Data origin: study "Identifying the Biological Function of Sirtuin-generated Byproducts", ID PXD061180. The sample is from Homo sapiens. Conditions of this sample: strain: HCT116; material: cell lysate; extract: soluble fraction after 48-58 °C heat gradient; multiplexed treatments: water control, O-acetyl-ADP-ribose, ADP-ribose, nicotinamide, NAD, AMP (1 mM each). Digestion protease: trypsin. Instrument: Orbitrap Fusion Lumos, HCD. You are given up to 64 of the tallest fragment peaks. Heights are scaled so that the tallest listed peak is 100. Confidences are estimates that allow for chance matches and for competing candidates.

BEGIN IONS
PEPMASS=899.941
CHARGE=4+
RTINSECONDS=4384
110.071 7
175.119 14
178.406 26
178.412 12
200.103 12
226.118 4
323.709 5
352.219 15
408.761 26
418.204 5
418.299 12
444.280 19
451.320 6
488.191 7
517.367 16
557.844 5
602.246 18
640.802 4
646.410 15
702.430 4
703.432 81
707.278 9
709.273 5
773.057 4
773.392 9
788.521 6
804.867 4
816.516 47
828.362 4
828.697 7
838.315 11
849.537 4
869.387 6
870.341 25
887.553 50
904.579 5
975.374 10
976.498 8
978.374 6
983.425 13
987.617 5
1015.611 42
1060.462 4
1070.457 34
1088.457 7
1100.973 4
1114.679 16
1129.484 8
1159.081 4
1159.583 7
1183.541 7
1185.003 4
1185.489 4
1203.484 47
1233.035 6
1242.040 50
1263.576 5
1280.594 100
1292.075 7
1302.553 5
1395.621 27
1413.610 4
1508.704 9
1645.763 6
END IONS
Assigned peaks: 175.119: y1; 418.204: y3; 707.278: y5; 870.341: y6; 983.425: y7; 1070.457: y8; 1183.541: y9; 1280.594: y10; 640.802: y10²⁺; 1395.621: y11; 1508.704: y12; 1645.763: y13; 1100.973: y17²⁺; 1129.484: y18²⁺; 1242.040: y20²⁺; 828.362: y20³⁺; 418.299: b1; 517.367: b2; 646.410: b3; 703.432: b4; 816.516: b5; 887.553: b6; 1015.611: b7; 1114.679: b8; 976.498: b15²⁺; 1159.081: b18²⁺; 773.057: b18³⁺; 1263.576: y10-NH3; 1185.003: y19-NH3²⁺; 1233.035: y20-H2O²⁺; 788.521: a5; 987.617: a7; 200.103: int. AQ; 226.118: int. PQ; 709.273: int. PQGHC[+57.0215]E; 110.071: imm. H; 773.392: b18³⁺ M+1; 828.697: y20³⁺ M+1; 1159.583: b18²⁺ M+1
Proposed sequence: [+304.2071]-LVEGLAQVPQGHC[+57.0215]EEHLDPLSIYC[+57.0215]EQDR
Reliability: 99%
PTMs: a TMTpro tag on the N-terminus, carbamidomethylation on C13 and carbamidomethylation on C24; Share of listed intensity explained: 72%; Backbone bonds with an ion: 21 of 27; Measured neutral mass: 3595.735 Da